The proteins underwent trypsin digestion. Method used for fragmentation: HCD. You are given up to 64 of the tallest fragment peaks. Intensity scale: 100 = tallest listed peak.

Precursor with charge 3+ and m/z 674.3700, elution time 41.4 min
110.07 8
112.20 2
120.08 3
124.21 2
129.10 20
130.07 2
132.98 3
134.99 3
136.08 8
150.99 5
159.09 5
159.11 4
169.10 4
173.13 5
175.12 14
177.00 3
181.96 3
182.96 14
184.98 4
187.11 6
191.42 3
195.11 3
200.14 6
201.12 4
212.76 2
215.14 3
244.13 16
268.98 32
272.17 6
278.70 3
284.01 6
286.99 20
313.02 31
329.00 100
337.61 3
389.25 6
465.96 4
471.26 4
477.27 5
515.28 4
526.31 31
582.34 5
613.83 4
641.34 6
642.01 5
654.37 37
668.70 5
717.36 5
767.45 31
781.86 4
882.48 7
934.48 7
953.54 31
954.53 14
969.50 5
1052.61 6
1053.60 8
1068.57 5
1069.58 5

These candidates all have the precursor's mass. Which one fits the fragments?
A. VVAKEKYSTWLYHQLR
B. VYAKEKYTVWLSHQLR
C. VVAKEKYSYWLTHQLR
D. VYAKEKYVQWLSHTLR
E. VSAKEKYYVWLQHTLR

Option E: VSAKEKYYVWLQHTLR.

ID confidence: 0.99
Annotated peaks:
- 110.07: immonium H
- 136.08: immonium Y
- 159.09: immonium W
- 159.11: a2
- 169.10: b2-H2O
- 175.12: y1
- 187.11: b2
- 389.25: y3
- 477.27: y7++
- 515.28: b5
- 526.31: y4
- 641.34: y15+++
- 654.37: y5
- 668.70: precursor-NH3+++
- 767.45: y6
- 882.48: y13++
- 953.54: y7
- 969.50: b8
- 1052.61: y8
- 1068.57: b9
- 1069.58: b9 M+1